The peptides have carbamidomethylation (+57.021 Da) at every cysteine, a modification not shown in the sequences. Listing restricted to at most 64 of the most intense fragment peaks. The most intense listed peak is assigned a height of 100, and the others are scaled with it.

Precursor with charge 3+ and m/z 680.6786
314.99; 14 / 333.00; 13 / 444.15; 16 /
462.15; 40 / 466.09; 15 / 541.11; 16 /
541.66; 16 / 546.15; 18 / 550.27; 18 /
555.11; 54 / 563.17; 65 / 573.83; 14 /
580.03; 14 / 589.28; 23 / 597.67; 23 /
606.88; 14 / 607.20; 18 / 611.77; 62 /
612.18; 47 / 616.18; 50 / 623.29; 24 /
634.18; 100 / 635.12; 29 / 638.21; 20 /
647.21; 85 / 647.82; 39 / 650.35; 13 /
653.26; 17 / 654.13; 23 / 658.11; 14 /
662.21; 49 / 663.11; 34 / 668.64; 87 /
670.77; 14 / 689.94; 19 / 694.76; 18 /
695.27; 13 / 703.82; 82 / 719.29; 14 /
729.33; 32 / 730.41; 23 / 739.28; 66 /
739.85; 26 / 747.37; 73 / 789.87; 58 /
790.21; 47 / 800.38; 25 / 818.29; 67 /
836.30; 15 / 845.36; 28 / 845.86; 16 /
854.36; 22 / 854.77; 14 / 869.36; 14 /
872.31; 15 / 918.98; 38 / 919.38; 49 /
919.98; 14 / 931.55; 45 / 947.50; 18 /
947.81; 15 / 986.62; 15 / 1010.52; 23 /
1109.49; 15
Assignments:
ion	m/z
y3	333.00
y4-H2O	444.15
y4	462.15
y9^2	466.09
y5-NH3 or b10-H2O^2	546.15
b10^2	555.11
y5	563.17
y11^2	580.03
b5-H2O	589.28
b5	607.20
b11^2	611.77
y6	634.18
y6 M+1	635.12
b12^2	647.21
b13^2	703.82
b14^2	739.28
y7	747.37
b15^2	789.87
y8-H2O	800.38
y8	818.29
b16-H2O^2	845.36
b16^2	854.77
b17^2	919.38
y9	931.55
b18^2 or y18-H2O^2	947.50
b9	1010.52
b10	1109.49
Best hit: KDFTDAFGQVLALATEEGK (99%)
Calculated mass: 2039.0211 Da; Matched intensity: 55%; Bond coverage: 11 of 18; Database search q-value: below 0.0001; Observed mass: 2039.014 Da; Stretches of unproven order: K1-D5, A6-G8, G18-K19

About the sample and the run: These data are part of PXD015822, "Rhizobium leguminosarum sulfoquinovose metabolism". Organism of origin: Rhizobium cf. leguminosarum. Conditions of this sample: material: whole cell lysate; treatment: sulfoquinovose. Proteolytic enzyme: trypsin. How were the spectra acquired? On LTQ Orbitrap Elite, using CID. Fragment m/z values are accurate only to about 0.5.